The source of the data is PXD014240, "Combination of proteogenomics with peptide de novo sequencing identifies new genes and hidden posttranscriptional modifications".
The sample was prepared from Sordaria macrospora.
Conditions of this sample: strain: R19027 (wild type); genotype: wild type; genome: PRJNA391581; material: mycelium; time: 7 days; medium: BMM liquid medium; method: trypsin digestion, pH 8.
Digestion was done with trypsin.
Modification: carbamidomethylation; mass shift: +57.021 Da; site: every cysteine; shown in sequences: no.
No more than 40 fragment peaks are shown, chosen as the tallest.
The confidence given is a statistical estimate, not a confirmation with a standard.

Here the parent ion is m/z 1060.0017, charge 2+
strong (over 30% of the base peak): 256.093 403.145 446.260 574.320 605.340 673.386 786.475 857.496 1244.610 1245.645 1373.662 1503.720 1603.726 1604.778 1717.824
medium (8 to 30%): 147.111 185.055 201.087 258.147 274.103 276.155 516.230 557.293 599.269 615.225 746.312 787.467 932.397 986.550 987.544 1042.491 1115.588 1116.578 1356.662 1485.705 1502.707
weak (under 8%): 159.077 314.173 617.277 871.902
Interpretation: DSAELTEEEEEAIVQGLEK
Match probability: 99%
Other contenders: none
Modifications: none
Precursor mass error: +1.7 ppm
Matched intensity: 61%
Source protein: Protein kinase domain-containing protein (SMACR_07641, A0A8S8ZV94)
Residues: 434-452
Organism: Sordaria macrospora
Measured neutral mass: 2117.989 Da
Peak assignments:
* 147.111 = y1
* 276.155 = y2
* 446.260 = y4
* 574.320 = y5
* 673.386 = y6
* 786.475 = y7
* 857.496 = y8
* 986.550 = y9
* 1115.588 = y10
* 1373.662 = y12
* 1502.707 = y13
* 274.103 = b3
* 403.145 = b4
* 516.230 = b5
* 617.277 = b6
* 746.312 = b7
* 258.147 = y2-H2O
* 557.293 = y5-NH3
* 1356.662 = y12-NH3
* 1485.705 = y13-NH3
* 185.055 = b2-H2O
* 256.093 = b3-H2O
* 599.269 = b6-H2O
* 159.077 = internal-SA
* 201.087 = internal-AE
* 314.173 = internal-AEL